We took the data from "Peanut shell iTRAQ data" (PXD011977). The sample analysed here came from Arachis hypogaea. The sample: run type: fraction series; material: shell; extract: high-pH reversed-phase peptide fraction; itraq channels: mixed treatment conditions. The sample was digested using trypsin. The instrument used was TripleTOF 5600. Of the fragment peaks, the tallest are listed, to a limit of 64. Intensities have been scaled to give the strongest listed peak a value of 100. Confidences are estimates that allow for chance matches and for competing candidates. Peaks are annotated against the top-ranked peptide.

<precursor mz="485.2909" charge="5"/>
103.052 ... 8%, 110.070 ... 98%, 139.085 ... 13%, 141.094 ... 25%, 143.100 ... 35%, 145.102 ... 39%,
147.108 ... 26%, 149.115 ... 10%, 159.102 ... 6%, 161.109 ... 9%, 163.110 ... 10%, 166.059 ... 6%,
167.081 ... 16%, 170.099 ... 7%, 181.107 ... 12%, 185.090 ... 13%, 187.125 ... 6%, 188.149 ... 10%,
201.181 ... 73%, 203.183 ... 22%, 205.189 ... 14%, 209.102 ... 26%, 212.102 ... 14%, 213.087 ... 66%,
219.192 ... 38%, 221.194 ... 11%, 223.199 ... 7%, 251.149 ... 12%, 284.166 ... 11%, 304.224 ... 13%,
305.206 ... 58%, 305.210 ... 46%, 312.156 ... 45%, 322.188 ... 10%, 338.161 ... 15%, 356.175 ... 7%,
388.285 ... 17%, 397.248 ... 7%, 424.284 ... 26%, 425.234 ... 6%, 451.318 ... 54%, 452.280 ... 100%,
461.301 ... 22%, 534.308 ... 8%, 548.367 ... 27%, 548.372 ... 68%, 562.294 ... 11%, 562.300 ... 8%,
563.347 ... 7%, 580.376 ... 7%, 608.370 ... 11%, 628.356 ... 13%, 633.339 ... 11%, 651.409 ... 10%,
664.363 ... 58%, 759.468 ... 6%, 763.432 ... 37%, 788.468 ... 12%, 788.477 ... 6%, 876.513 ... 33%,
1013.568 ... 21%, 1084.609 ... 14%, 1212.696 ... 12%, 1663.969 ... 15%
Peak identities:
110.070  immonium H
305.210  whole tag
312.156  internal PDV
322.188  internal IHA
424.284  a1
451.318  y1
452.280  b1
548.372  y2
562.300  internal PDVIH
633.339  internal PDVIHA
651.409  internal AFK[+304.2054]
664.363  b3
759.468  y4
763.432  b4
788.468  internal HAFK[+304.2054]
876.513  b5
1013.568  b6
1084.609  b7
1663.969  b9
Best match: [+304.2054]-FPDVIHAFK[+304.2054]PNPK[+304.2054] (very strong, 99%)
Theoretical neutral mass: 2421.4301 Da
Explained intensity: 46%
Backbone bonds with an ion: 9 of 12
From protein: Catalase (Ahy_A08g037744, A0A445BRP0)
Residues: 151-163
Taxon: Arachis hypogaea
Observed mass: 2421.418 Da
Residues the ladder does not order: P2-D3, F8-K9, P10-N11